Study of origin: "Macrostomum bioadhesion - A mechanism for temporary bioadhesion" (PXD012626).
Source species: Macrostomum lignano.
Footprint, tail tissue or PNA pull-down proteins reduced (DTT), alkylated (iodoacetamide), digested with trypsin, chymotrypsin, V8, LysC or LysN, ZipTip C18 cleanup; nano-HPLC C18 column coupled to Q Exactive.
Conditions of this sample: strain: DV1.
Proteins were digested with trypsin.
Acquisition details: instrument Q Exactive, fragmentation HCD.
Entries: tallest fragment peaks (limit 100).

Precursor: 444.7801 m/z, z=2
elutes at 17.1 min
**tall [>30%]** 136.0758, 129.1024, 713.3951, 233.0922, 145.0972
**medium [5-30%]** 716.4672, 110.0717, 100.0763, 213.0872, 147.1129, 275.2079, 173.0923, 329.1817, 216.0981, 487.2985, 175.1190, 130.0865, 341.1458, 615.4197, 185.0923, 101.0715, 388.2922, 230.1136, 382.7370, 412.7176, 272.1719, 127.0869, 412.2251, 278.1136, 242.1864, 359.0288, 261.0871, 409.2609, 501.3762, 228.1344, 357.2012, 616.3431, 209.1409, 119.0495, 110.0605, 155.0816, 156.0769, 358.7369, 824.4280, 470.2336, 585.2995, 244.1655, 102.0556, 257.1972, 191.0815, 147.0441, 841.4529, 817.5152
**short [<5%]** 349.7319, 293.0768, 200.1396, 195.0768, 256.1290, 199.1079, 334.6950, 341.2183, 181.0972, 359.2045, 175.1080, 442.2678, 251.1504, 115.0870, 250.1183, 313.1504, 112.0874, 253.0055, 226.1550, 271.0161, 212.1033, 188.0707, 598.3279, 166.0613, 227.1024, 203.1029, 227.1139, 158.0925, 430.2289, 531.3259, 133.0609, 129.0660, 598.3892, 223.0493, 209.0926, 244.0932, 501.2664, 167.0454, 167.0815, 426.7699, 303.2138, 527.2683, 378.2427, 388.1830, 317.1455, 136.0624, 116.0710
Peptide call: ATTNIIKK
Posterior probability: 99%
Mods: none
Theoretical neutral mass: 887.5440 Da
Precursor error: +1.8 ppm
Share of listed intensity explained: 32%
Bonds covered: 7 of 7
Species: Macrostomum lignano
Neutral mass: 887.546 Da
Order taken from the database: none
Explained peaks:
129.1024	y1-18
145.0972	a2
716.4672	y6
147.1129	y1
275.2079	y2
173.0923	b2
329.1817	int TNI
130.0865	y1-17
615.4197	y5
388.2922	y3
409.2609	y7(2+)
501.3762	y4
155.0816	b2-18
358.7369	y6(2+)
257.1972	y2-18
817.5152	y7
349.7319	y6-18(2+)
256.1290	b3-18
341.2183	int NII
442.2678	int TNII
430.2289	int TTNI
598.3892	y5-17
501.2664	b5
388.1830	b4
317.1455	int TTN
Probable co-eluting peptide: YNPDQPESRPK [z=3] - y2 244.1655, b2 278.1136, y4 487.2985, y5 616.3431, y6 713.3951, y7 841.4529